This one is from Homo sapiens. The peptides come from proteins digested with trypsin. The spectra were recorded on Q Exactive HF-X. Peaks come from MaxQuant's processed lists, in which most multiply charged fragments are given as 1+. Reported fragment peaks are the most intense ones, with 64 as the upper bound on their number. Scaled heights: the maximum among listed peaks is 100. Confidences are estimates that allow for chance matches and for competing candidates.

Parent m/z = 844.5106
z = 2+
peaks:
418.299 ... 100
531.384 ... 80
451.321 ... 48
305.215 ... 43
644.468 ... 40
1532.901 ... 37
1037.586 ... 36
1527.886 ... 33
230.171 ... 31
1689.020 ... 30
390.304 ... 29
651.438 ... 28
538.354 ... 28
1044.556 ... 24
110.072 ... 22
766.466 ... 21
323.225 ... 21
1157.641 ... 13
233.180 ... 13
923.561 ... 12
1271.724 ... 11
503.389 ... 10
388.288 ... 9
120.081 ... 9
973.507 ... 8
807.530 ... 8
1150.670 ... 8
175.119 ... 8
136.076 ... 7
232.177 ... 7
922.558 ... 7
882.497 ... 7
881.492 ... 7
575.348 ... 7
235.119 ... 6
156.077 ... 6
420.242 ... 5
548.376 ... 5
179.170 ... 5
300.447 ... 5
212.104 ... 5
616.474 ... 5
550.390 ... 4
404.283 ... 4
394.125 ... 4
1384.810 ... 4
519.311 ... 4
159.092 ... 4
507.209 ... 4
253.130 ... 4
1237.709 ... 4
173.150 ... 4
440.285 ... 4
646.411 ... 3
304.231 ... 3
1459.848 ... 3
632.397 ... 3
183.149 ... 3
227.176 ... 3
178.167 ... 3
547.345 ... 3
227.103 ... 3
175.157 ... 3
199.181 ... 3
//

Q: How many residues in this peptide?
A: The peptide has 9 residues.

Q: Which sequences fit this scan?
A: [TMTpro]-LIIYDDLSK[TMTpro], firm, 99%

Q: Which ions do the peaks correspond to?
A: 136.076 is imm Y; 199.181 is internal II-CO; 227.176 is internal II; 305.215 is tag ion; 390.304 is a1+; 394.125 is internal YDD; 418.299 is b1+; 451.321 is y1+; 503.389 is a2+; 507.209 is internal IYDD; 531.384 is b2+; 538.354 is y2+; 616.474 is a3+; 644.468 is b3+; 651.438 is y3+; 766.466 is y4+; 807.530 is b4+; 881.492 is y5+; 882.497 is y5+ isotope; 922.558 is b5+; 1037.586 is b6+; 1044.556 is y6+; 1150.670 is b7+; 1157.641 is y7+; 1237.709 is b8+

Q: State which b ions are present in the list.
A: b1, b2, b3, b4, b5, b6, b7 and b8.

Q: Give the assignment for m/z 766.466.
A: The ion y4+ accounts for m/z 766.466: the last 4 residues (DLSK), charge 1+.

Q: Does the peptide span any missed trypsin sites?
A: Zero missed sites.

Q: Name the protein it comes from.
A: ATP synthase F(1) complex subunit alpha, mitochondrial (ATP5F1A, P25705), residues 308 to 316.